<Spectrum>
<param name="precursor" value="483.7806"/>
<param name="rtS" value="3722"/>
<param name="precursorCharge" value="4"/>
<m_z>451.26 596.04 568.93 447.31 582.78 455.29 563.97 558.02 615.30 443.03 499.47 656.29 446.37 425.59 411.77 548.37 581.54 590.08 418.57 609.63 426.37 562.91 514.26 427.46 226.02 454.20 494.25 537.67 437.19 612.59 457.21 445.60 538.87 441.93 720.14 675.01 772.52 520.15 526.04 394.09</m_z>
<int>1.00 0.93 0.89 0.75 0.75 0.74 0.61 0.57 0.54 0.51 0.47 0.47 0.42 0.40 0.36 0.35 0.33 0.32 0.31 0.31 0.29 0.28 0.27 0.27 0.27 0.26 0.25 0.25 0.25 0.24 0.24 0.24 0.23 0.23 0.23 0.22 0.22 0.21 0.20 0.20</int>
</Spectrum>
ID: DKIHQSLIPKLRQINE
Probability: 99%
Not ruled out: none in contention
PTMs: none
Monoisotopic mass: 1931.0952 Da
Mass error: -1.0 ppm
Share of listed intensity explained: 23%
Measured neutral mass: 1931.093 Da
Stretches of unproven order: D1-K2, P9-K10, R12-E16
Identified fragments:
772.52  y6
499.47  y8(2+)
612.59  y10(2+)
656.29  y11(2+)
720.14  y12(2+)
526.04  y13(3+)
563.97  y14(3+)
494.25  b4
411.77  b7(2+)
425.59  b11(3+)
520.15  b13(3+) or y13-H2O(3+)

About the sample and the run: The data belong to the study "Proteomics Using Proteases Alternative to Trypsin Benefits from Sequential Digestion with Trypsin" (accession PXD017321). Taxon: Schizosaccharomyces pombe OY26. Mass spectrometer: LTQ Orbitrap Elite. Fragmentation method: CID. Fragments were measured at unit resolution, so match them within 0.5 m/z.